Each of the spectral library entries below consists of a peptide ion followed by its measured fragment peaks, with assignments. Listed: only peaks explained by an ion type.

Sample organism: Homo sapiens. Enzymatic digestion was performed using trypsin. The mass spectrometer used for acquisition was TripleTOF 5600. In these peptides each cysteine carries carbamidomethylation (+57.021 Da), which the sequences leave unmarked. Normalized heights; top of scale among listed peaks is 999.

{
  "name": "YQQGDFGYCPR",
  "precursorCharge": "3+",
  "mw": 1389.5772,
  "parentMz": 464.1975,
  "mzs": [120.081,133.043,136.075,175.119,255.146,272.171,292.130,298.137,301.113,324.100,414.195,420.187,432.203,575.219,592.240,595.270,652.291,796.325,799.365],
  "intensities": [397,61,500,89,93,296,182,88,120,48,44,94,999,66,512,517,854,164,81],
  "ion": ["imm. F","imm. C(cam)","imm. Y","y1","y2-NH3","y2","b2","y4(2+)","int(QGD)","int(YC)","y3-H2O","b3","y3","b5-NH3","b5","y4","y5","b7","y6"]
}
ID confidence: very high, 99%

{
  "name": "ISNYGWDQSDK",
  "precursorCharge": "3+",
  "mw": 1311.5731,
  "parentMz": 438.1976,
  "mzs": [86.096,129.101,136.076,147.113,159.092,262.142,315.169,349.173,460.206,477.233,478.229,535.250,592.257,778.336],
  "intensities": [238,140,142,141,356,90,129,360,315,233,183,120,999,191],
  "ion": ["imm. L/I","y1-H2O","imm. Y","y1","imm. W","y2","b3","y3","y4-NH3","y4","b4","b5","y5","y6"]
}
ID confidence: very high, 99%